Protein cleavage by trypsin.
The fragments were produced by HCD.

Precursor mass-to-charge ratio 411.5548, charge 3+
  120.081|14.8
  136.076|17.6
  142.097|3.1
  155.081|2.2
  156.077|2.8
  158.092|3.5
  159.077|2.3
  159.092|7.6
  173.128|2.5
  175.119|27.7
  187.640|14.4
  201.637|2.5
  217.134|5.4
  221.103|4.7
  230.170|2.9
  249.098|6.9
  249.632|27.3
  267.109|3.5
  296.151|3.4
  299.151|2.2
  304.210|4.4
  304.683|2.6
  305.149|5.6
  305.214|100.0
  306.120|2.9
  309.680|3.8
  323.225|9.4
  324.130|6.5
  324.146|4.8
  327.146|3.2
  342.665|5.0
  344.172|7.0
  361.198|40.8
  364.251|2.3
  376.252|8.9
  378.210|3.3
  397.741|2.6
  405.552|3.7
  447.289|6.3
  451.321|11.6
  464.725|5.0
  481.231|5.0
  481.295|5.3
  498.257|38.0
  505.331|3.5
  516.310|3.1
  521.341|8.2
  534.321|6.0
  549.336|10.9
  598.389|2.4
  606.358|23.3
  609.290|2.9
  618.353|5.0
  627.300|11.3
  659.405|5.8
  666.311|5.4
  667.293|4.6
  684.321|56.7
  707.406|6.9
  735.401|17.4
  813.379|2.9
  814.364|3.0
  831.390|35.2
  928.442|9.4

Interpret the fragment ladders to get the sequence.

The precursor ion at m/z 411.5548 carries charge 3+, so its neutral mass is 1231.643 Da.

y ladder, starting at 19.018 for water plus a proton, read from the C-terminus:
y1 175.119: +156.101 = R
y2 361.198: +186.079 = W
y3 498.257: +137.059 = H
y4 627.300: +129.043 = E
y5 684.321: +57.021 = G
y6 831.390: +147.069 = F
From the last y ion to the intact peptide (MH+): 401.26 = P with the terminal +304.21

The b series is read from the N-terminus and starts from a proton (1.007):
b2 549.336: +548.329 = tentatively F + P, or L/I + M, after taking off the terminal +304.21, order unknown
b3 606.358: +57.022 = G
b4 735.401: +129.043 = E
What is left from the last b ion to MH+ less water: 479.24 = residues not identified by this step

The peptide that matches is [TMTpro]-PFGEHWR, with a calculated mass of 1231.642 Da.

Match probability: 99%
Peak labels:
m/z 120.08: immonium F
m/z 158.09: y_1-NH3
m/z 159.09: immonium W
m/z 175.12: y_1
m/z 249.10: internal EH-H2O
m/z 249.63: y_3²⁺
m/z 267.11: internal EH
m/z 296.15: internal HW-CO
m/z 305.15: y_4-H2O²⁺
m/z 305.21: cleaved tag
m/z 306.12: internal GEH-H2O
m/z 324.13: internal GEH
m/z 324.15: internal HW
m/z 342.67: y_5²⁺
m/z 344.17: y_2-NH3
m/z 361.20: y_2
m/z 405.55: precursor-H2O³⁺
m/z 481.23: y_3-NH3
m/z 498.26: y_3
m/z 521.34: a_2
m/z 549.34: b_2
m/z 606.36: b_3
m/z 609.29: y_4-H2O
m/z 627.30: y_4
m/z 666.31: y_5-H2O
m/z 667.29: y_5-NH3
m/z 684.32: y_5
m/z 707.41: a_4
m/z 735.40: b_4
m/z 813.38: y_6-H2O
m/z 814.36: y_6-NH3
m/z 831.39: y_6